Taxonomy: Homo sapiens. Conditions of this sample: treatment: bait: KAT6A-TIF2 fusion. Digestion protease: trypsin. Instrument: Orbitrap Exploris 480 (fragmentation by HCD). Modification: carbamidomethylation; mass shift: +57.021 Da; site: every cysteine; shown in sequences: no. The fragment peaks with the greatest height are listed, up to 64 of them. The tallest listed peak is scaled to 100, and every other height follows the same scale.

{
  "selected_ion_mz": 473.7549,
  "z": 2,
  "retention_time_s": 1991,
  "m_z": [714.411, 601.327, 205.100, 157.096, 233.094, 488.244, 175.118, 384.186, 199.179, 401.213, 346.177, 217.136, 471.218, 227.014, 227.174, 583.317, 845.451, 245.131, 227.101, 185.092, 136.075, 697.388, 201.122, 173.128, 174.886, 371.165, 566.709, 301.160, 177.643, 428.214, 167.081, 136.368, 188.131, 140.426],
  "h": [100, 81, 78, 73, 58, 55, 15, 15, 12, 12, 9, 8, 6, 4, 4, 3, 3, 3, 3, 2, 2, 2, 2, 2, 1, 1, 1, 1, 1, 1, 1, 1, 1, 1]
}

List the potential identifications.
TMIISPER
Probability correct: 0.99

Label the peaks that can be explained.
175.12 y1; 401.21 y3; 488.24 y4; 601.33 y5; 714.41 y6; 845.45 y7; 233.09 b2; 346.18 b3; 384.19 y3-NH3; 471.22 y4-NH3; 583.32 y5-H2O; 697.39 y6-NH3; 205.10 a2; 157.10 internal SP-CO; 167.08 internal SP-H2O; 173.13 internal IS-CO; 185.09 internal SP; 199.18 internal II-CO; 201.12 internal IS; 217.14 internal MI-CO; 227.10 internal PE; 227.17 internal II; 245.13 internal MI

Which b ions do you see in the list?
b2 and b3.